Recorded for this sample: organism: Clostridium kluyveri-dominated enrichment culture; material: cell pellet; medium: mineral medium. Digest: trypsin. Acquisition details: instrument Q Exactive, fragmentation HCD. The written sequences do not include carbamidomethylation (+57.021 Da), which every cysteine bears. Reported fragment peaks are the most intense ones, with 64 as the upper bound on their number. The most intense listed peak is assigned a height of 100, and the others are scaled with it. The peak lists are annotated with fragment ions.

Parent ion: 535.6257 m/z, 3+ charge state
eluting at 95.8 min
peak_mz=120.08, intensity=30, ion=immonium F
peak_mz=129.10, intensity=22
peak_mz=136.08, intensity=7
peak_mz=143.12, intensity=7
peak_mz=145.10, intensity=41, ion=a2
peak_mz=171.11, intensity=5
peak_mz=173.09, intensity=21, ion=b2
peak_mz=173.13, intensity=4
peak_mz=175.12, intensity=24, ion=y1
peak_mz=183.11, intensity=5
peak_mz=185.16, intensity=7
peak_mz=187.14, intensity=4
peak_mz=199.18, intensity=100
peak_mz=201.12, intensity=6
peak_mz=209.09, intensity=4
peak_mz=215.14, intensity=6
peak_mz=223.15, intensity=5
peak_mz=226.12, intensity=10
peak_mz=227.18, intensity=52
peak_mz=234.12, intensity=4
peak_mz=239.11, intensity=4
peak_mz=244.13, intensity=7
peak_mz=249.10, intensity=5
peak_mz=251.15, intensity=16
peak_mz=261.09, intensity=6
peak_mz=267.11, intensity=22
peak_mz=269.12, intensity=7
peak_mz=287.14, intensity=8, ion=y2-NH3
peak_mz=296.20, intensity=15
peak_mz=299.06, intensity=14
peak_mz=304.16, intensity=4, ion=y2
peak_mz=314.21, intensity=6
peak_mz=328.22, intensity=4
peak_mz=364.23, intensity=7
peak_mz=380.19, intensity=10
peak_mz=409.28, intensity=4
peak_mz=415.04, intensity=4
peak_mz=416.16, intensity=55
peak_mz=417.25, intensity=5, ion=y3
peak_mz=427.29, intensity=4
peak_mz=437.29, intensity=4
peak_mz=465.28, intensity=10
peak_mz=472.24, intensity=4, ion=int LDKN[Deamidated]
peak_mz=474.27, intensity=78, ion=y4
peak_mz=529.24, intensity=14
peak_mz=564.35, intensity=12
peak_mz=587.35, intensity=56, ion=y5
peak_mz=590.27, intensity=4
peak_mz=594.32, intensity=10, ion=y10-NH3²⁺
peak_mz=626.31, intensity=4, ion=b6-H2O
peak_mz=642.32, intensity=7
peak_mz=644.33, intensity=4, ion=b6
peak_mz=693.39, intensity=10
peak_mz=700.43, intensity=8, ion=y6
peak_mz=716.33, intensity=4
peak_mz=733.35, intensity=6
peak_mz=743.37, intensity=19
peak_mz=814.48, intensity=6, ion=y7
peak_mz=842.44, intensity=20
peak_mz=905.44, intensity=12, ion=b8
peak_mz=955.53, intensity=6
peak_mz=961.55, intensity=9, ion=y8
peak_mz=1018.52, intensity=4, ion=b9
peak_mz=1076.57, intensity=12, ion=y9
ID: TALDKN[Deamidated]FNILGIER (99%)
Mass error: -1.1 ppm | Intensity explained: 38% | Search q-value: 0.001 | Residues whose order the peaks leave open: T1-A2, L3-K5